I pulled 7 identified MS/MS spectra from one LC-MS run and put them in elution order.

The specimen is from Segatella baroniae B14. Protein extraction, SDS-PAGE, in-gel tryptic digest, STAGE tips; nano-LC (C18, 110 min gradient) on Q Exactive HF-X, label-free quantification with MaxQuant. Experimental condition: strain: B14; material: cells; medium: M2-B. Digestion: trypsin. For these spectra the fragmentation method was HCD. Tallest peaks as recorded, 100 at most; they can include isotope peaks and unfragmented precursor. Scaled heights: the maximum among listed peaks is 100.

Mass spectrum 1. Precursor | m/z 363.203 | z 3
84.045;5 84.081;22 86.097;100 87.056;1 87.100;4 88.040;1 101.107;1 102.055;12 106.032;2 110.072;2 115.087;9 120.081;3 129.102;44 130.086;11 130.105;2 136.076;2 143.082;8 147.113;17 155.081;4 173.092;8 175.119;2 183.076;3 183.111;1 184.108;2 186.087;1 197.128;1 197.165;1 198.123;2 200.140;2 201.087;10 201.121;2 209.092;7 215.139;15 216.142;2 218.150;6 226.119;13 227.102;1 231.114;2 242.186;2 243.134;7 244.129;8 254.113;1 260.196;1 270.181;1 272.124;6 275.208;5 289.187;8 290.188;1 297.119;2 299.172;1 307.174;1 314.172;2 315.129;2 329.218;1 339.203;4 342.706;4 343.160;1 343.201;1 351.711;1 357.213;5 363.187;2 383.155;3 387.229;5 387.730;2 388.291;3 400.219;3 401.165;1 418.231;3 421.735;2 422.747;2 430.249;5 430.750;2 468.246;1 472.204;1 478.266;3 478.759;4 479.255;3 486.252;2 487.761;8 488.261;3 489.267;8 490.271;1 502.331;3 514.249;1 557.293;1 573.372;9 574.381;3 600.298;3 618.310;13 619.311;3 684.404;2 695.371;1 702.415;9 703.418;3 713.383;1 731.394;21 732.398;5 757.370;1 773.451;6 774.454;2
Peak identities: 147.113 y1 | 218.150 y2 | 289.187 y3 | 418.231 y4 | 489.267 y5 | 618.310 y6 | 731.394 y7 | 430.249 y8++ | 487.761 y9++ | 357.213 b3 | 129.102 y1-H2O | 130.086 y1-NH3 | 200.140 y2-H2O | 400.219 y4-H2O | 600.298 y6-H2O | 713.383 y7-H2O | 421.735 y8-NH3++ | 478.759 y9-H2O++ | 339.203 b3-H2O | 201.121 a2 | 329.218 a3 | 115.087 internal AA-CO | 143.082 internal AA | 173.092 internal EA-CO | 183.076 internal EA-H2O | 201.087 internal EA | 242.186 internal KL | 244.129 internal DK | 254.113 internal AEA-H2O | 272.124 internal AEA | 343.160 internal AEAA | 401.165 internal EAEA | 84.045 immonium E-H2O | 84.081 immonium K-NH3 | 86.097 immonium L/I | 88.040 immonium D | 101.107 immonium K | 102.055 immonium E | 87.100 immonium L/I isotope | 130.105 y1-H2O isotope | 290.188 y3 isotope | 430.750 y8++ isotope | 488.261 y9++ isotope | 490.271 y5 isotope | 619.311 y6 isotope | 732.398 y7 isotope
Leading candidate: IDKLEAEAAK [near certain]
Share of listed intensity explained: 71% | Bond coverage: 9 of 9 | Residues the ladder does not order: none
Likely also present: LEAAEANLKK (3+, m/z 362.88): 243.134 b2 | 275.208 y2 | 314.172 b3 | 388.291 y3 | 502.331 y4 | 514.249 b5 | 573.372 y5 | 702.415 y6 | 773.451 y7

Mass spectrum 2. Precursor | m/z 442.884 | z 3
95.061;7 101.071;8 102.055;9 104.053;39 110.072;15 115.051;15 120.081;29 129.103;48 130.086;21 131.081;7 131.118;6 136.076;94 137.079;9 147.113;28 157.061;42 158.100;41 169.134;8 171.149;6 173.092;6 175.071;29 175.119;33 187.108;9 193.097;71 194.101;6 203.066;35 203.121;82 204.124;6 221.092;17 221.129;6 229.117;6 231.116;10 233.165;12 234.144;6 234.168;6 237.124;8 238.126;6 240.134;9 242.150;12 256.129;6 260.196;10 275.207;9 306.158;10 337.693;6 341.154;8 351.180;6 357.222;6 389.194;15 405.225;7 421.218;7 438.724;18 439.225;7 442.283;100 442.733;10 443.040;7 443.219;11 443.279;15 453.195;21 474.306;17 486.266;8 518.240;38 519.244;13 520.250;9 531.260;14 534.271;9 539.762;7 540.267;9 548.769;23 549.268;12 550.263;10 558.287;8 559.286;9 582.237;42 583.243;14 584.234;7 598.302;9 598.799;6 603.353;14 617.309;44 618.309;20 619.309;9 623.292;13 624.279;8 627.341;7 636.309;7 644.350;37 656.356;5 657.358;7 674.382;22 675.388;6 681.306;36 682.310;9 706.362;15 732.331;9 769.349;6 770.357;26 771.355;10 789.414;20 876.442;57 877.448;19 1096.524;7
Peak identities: 147.113 y1 | 275.207 y2 | 474.306 y4 | 674.382 y6 | 337.693 y6++ | 789.414 y7 | 876.442 y8 | 438.724 y8++ | 1096.524 y10 | 548.769 y10++ | 598.302 y11++ | 231.116 b2 | 129.103 y1-H2O | 130.086 y1-NH3 | 657.358 y6-NH3 | 539.762 y10-H2O++ | 203.121 a2 | 101.071 immonium Q | 102.055 immonium E | 104.053 immonium M | 136.076 immonium Y | 137.079 immonium Y isotope | 204.124 a2 isotope | 439.225 y8++ isotope | 540.267 y10-H2O++ isotope | 549.268 y10++ isotope | 598.799 y11++ isotope | 675.388 y6 isotope | 877.448 y8 isotope
Leading candidate: MVGYSDAEAQKK [near certain]
Share of listed intensity explained: 35% | Bond coverage: 8 of 11 | Residues the ladder does not order: G3-Y4, A7-E8, A9-Q10

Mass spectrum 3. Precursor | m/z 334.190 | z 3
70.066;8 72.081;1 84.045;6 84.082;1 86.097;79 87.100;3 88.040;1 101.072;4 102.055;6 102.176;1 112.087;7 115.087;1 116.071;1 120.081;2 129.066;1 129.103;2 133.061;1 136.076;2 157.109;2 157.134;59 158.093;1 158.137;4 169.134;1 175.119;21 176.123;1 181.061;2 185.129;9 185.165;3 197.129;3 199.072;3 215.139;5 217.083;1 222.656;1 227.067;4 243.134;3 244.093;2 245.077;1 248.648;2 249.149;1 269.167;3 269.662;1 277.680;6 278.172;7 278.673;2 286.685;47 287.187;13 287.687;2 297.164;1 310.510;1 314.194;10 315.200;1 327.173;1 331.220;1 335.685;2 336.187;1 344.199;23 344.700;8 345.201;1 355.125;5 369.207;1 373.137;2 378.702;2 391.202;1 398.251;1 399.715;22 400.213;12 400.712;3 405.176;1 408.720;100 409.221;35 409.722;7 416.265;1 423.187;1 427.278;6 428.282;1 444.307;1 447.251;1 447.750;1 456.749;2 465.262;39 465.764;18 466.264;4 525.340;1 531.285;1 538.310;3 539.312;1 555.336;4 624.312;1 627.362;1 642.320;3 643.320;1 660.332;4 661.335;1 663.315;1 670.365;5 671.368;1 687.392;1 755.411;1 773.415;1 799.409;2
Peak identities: 175.119 y1 | 331.220 y2 | 444.307 y3 | 222.656 y3++ | 286.685 y4++ | 687.392 y5 | 344.199 y5++ | 408.720 y6++ | 465.262 y7++ | 310.510 y7+++ | 185.129 b2 | 157.109 y1-H2O | 158.093 y1-NH3 | 314.194 y2-NH3 | 427.278 y3-NH3 | 555.336 y4-NH3 | 278.172 y4-NH3++ | 670.365 y5-NH3 | 799.409 y6-NH3 | 399.715 y6-H2O++ | 456.749 y7-NH3++ | 157.134 a2 | 215.139 internal LE-CO | 217.083 internal ED-CO | 227.067 internal ED-H2O | 243.134 internal LE | 244.093 internal DQ | 245.077 internal ED | 355.125 internal EDQ-H2O | 373.137 internal EDQ | 398.251 internal QIR | 84.045 immonium E-H2O | 86.097 immonium L/I | 88.040 immonium D | 101.072 immonium Q | 102.055 immonium E | 112.087 immonium R-NH3 | 87.100 immonium L/I isotope | 158.137 a2 isotope | 176.123 y1 isotope | 278.673 y4-NH3++ isotope | 287.187 y4++ isotope | 287.687 y4++ 2nd isotope | 315.200 y2-NH3 isotope | 344.700 y5++ isotope | 345.201 y5++ 2nd isotope | 400.213 y6-H2O++ isotope | 400.712 y6-H2O++ 2nd isotope | 409.221 y6++ isotope | 409.722 y6++ 2nd isotope | 428.282 y3-NH3 isotope | 465.764 y7++ isotope | 466.264 y7++ 2nd isotope | 671.368 y5-NH3 isotope
Leading candidate: ALEDQIRR [near certain]
Share of listed intensity explained: 88% | Bond coverage: 7 of 7 | Residues the ladder does not order: none

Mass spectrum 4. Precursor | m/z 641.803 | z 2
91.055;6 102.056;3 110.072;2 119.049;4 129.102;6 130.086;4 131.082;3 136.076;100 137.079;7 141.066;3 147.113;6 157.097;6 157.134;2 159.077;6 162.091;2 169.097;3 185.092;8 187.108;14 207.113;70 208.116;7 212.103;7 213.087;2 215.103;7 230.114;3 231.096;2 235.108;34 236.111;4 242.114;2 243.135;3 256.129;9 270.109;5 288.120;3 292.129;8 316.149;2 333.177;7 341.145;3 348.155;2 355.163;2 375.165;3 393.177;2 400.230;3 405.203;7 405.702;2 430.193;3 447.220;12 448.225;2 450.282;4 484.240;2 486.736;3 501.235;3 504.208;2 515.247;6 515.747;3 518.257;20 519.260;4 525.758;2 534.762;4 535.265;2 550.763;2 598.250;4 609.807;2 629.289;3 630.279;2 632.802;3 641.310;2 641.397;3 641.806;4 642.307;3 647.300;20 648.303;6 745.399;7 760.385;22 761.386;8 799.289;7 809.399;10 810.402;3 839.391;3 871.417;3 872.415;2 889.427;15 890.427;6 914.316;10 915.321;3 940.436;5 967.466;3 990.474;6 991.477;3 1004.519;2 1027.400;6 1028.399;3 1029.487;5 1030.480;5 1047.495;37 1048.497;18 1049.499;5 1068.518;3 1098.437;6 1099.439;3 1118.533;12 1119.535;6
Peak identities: 147.113 y1 | 333.177 y3 | 447.220 y4 | 518.257 y5 | 647.300 y6 | 760.385 y7 | 889.427 y8 | 990.474 y9 | 1047.495 y10 | 1118.533 y11 | 235.108 b2 | 292.129 b3 | 393.177 b4 | 129.102 y1-H2O | 130.086 y1-NH3 | 316.149 y3-NH3 | 430.193 y4-NH3 | 501.235 y5-NH3 | 629.289 y6-H2O | 630.279 y6-NH3 | 871.417 y8-H2O | 486.736 y9-H2O++ | 1029.487 y10-H2O | 515.247 y10-H2O++ | 550.763 y11-H2O++ | 375.165 b4-H2O | 504.208 b5-H2O | 207.113 a2 | 131.082 internal GT-CO | 141.066 internal GT-H2O | 159.077 internal GT | 212.103 internal AGT-H2O | 213.087 internal TE-H2O | 230.114 internal AGT | 231.096 internal TE | 243.135 internal EL | 270.109 internal GTE-H2O | 288.120 internal GTE | 102.056 immonium E | 136.076 immonium Y | 137.079 immonium Y isotope | 208.116 a2 isotope | 236.111 b2 isotope | 448.225 y4 isotope | 515.747 y10-H2O++ isotope | 519.260 y5 isotope | 648.303 y6 isotope | 761.386 y7 isotope | 872.415 y8-H2O isotope | 890.427 y8 isotope | 991.477 y9 isotope | 1048.497 y10 isotope | 1049.499 y10 2nd isotope | 1119.535 y11 isotope
Leading candidate: YAGTELEANGEK via the M+1 peak [very likely]
Share of listed intensity explained: 73% | Bond coverage: 10 of 11 | Residues the ladder does not order: G10-E11

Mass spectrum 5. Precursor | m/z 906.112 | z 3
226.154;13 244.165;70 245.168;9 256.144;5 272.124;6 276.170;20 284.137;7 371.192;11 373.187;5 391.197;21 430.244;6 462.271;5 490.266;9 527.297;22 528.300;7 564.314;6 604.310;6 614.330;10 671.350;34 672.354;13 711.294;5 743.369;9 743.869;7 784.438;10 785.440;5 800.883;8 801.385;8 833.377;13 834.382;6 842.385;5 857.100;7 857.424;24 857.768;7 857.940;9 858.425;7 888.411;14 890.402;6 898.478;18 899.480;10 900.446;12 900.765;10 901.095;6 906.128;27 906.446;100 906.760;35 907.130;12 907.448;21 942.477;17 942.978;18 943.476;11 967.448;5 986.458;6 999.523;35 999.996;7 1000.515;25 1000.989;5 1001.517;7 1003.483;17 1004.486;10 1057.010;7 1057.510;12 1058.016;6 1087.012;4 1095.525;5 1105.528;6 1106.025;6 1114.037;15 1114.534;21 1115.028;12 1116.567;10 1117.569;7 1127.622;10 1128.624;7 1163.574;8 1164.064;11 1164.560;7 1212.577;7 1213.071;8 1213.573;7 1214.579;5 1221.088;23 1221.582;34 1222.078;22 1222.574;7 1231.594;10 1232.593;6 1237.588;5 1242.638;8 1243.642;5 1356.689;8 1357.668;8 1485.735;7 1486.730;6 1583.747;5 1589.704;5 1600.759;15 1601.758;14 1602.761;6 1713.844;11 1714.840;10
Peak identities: 244.165 y2 | 430.244 y3 | 527.297 y4 | 614.330 y5 | 671.350 y6 | 784.438 y7 | 898.478 y8 | 999.523 y9 | 1127.622 y10 | 564.314 y10++ | 1242.638 y11 | 1356.689 y12 | 1485.735 y13 | 743.369 y13++ | 1600.759 y14 | 800.883 y14++ | 1713.844 y15 | 857.424 y15++ | 942.477 y17++ | 999.996 y18++ | 1057.010 y19++ | 1114.037 y20++ | 1163.574 y21++ | 1221.088 y22++ | 276.170 b2 | 391.197 b3 | 490.266 b4 | 604.310 b5 | 833.377 b7 | 890.402 b8 | 1003.483 b9 | 1116.567 b10 | 1231.594 b11 | 1589.704 b14 | 1095.525 b20++ | 226.154 y2-H2O | 1105.528 y20-NH3++ | 1212.577 y22-NH3++ | 373.187 b3-H2O | 986.458 b9-NH3 | 462.271 a4 | 256.144 internal PW-CO | 284.137 internal PW | 245.168 y2 isotope | 528.300 y4 isotope | 672.354 y6 isotope | 743.869 y13++ isotope | 785.440 y7 isotope | 801.385 y14++ isotope | 834.382 b7 isotope | 899.480 y8 isotope | 942.978 y17++ isotope | 943.476 y17++ 2nd isotope | 1004.486 b9 isotope | 1057.510 y19++ isotope | 1058.016 y19++ 2nd isotope | 1106.025 y20-NH3++ isotope | 1114.534 y20++ isotope | 1115.028 y20++ 2nd isotope | 1117.569 b10 isotope | 1128.624 y10 isotope | 1213.071 y22-NH3++ isotope | 1213.573 y22-NH3++ 2nd isotope | 1221.582 y22++ isotope | 1222.078 y22++ 2nd isotope | 1222.574 y22++ 3rd isotope | 1232.593 b11 isotope | 1243.642 y11 isotope | 1486.730 y13 isotope | 1601.758 y14 isotope | 1602.761 y14 2nd isotope | 1714.840 y15 isotope
Leading candidate: FKDVNNDGIIDENDKTNIGSPWPK [near certain]
Share of listed intensity explained: 69% | Bond coverage: 21 of 23 | Residues the ladder does not order: F1-K2, P23-K24

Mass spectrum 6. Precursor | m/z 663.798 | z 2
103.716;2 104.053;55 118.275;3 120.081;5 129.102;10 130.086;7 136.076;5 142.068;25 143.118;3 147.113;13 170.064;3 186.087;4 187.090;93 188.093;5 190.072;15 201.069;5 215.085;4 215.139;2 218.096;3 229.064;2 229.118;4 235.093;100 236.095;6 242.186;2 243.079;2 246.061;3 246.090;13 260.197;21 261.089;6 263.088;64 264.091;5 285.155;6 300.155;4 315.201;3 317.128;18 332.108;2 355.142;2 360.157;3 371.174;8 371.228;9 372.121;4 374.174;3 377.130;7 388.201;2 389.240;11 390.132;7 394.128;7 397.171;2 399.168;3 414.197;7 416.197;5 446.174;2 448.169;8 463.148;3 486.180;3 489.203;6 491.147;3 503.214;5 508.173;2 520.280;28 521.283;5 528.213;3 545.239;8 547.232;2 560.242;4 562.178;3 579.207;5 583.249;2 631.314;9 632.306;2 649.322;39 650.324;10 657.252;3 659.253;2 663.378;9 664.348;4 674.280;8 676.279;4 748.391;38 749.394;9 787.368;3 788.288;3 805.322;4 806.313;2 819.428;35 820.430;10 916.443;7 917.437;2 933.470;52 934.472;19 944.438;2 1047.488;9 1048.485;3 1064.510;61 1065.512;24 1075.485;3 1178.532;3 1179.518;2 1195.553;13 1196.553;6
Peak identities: 147.113 y1 | 260.197 y2 | 389.240 y3 | 520.280 y4 | 649.322 y5 | 748.391 y6 | 819.428 y7 | 933.470 y8 | 1064.510 y9 | 1195.553 y10 | 263.088 b2 | 394.128 b3 | 508.173 b4 | 579.207 b5 | 129.102 y1-H2O | 130.086 y1-NH3 | 242.186 y2-H2O | 371.228 y3-H2O | 631.314 y5-H2O | 916.443 y8-NH3 | 1047.488 y9-NH3 | 1178.532 y10-NH3 | 491.147 b4-NH3 | 562.178 b5-NH3 | 235.093 a2 | 186.087 internal NA | 218.096 internal MN-CO | 229.118 internal VE | 243.079 internal EM-H2O | 246.090 internal MN | 261.089 internal EM | 285.155 internal NAV | 300.155 internal AVE | 317.128 internal MNA | 360.157 internal VEM | 372.121 internal EME-H2O | 374.174 internal MEL | 377.130 internal MMN | 390.132 internal EME | 414.197 internal NAVE | 416.197 internal MNAV | 448.169 internal MMNA | 489.203 internal VEME | 503.214 internal EMEL | 104.053 immonium M | 236.095 a2 isotope | 264.091 b2 isotope | 521.283 y4 isotope | 650.324 y5 isotope | 749.394 y6 isotope | 820.430 y7 isotope | 934.472 y8 isotope | 1048.485 y9-NH3 isotope | 1065.512 y9 isotope | 1196.553 y10 isotope
Leading candidate: MMMNAVEMELK [near certain]
Share of listed intensity explained: 75% | Bond coverage: 10 of 10 | Residues the ladder does not order: none

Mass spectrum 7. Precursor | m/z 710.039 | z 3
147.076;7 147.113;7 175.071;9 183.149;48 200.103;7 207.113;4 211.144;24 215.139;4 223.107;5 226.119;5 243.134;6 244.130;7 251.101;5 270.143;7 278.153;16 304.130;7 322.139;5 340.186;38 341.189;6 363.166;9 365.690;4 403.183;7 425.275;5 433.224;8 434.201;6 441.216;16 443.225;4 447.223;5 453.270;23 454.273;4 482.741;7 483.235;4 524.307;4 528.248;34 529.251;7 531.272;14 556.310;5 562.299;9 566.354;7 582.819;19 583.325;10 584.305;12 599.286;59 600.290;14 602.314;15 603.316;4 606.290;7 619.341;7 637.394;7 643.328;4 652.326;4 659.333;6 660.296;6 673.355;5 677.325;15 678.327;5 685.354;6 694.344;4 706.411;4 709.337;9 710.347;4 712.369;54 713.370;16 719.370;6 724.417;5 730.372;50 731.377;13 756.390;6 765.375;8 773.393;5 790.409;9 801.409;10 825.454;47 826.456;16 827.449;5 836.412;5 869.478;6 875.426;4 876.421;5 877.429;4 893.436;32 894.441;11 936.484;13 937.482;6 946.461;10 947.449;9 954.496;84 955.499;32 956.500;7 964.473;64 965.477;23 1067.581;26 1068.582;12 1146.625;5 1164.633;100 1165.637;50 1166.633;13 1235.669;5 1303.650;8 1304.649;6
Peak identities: 147.113 y1 | 278.153 y2 | 441.216 y3 | 528.248 y4 | 599.286 y5 | 712.369 y6 | 825.454 y7 | 954.496 y8 | 1067.581 y9 | 1164.633 y10 | 582.819 y10++ | 1235.669 y11 | 175.071 b2 | 403.183 b4 | 531.272 b5 | 602.314 b6 | 730.372 b7 | 365.690 b7++ | 893.436 b8 | 447.223 b8++ | 964.473 b9 | 482.741 b9++ | 1303.650 b12 | 652.326 b12++ | 936.484 y8-H2O | 1146.625 y10-H2O | 790.409 y14-H2O++ | 270.143 b3-H2O | 584.305 b6-H2O | 875.426 b8-H2O | 946.461 b9-H2O | 947.449 b9-NH3 | 643.328 b12-H2O++ | 147.076 a2 | 183.149 internal PI-CO | 200.103 internal AQ | 211.144 internal PI | 215.139 internal IE-CO | 223.107 internal SY-CO | 243.134 internal IE | 244.130 internal DK | 251.101 internal SY | 304.130 internal ASY-H2O | 322.139 internal ASY | 340.186 internal PIE | 363.166 internal AQY | 434.201 internal AQYA | 443.225 internal DKAQ | 453.270 internal PIEL | 566.354 internal PIELI | 637.394 internal PIELIA | 341.189 internal PIE isotope | 454.273 internal PIEL isotope | 529.251 y4 isotope | 583.325 y10++ isotope | 600.290 y5 isotope | 603.316 b6 isotope | 713.370 y6 isotope | 731.377 b7 isotope | 826.456 y7 isotope | 894.441 b8 isotope | 937.482 y8-H2O isotope | 955.499 y8 isotope | 956.500 y8 2nd isotope | 965.477 b9 isotope | 1068.582 y9 isotope | 1165.637 y10 isotope | 1166.633 y10 2nd isotope | 1304.649 b12 isotope
Leading candidate: SSIDKAQYAPIELIASYMK [near certain]
Share of listed intensity explained: 87% | Bond coverage: 16 of 18 | Residues the ladder does not order: I3-D4